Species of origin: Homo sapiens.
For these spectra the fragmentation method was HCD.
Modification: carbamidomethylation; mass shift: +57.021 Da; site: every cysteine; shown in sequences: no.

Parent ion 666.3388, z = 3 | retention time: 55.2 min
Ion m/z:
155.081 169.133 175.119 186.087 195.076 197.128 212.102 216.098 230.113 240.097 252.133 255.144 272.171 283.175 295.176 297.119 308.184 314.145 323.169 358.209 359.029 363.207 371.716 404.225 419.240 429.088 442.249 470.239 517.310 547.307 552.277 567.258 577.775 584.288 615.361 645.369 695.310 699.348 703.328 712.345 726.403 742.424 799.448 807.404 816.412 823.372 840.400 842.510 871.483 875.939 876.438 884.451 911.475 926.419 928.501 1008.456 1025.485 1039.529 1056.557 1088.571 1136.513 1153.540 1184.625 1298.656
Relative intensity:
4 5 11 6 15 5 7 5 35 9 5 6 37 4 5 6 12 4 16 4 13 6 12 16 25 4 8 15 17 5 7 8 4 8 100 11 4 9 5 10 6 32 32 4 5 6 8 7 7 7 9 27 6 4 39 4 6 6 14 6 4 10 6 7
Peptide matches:
#1 TQPGPAFNQQGQQPVFPR, 99%
Theoretical neutral mass: 1995.9915 Da | Precursor error: +1.5 ppm | Bond coverage: 12 of 17 | Species: Homo sapiens | Neutral mass: 1995.995 Da | Stretches of unproven order: T1-Q2, P3-G4, P5-A6, P14-V15
Peak annotations: {"int. PG": 155.081, "int. PV-28": 169.133, "y1": 175.119, "int. QG": 186.087, "int. PV": 197.128, "b2-18": 212.102, "b2": 230.113, "int. PGP": 252.133, "y2-17": 255.144, "y2": 272.171, "y5^2+": 308.184, "int. QQG": 314.145, "int. PGPA": 323.169, "y3": 419.240, "int. PGPAF": 470.239, "b6": 552.277, "y5": 615.361, "b7": 699.348, "y14^2+": 807.404, "y7": 871.483, "y16-17^2+": 875.939, "y16-17^2+ isotope": 876.438, "y16^2+": 884.451, "y8-17": 911.475, "y8": 928.501, "y9-17": 1039.529, "y9": 1056.557, "y10": 1184.625, "y11": 1298.656}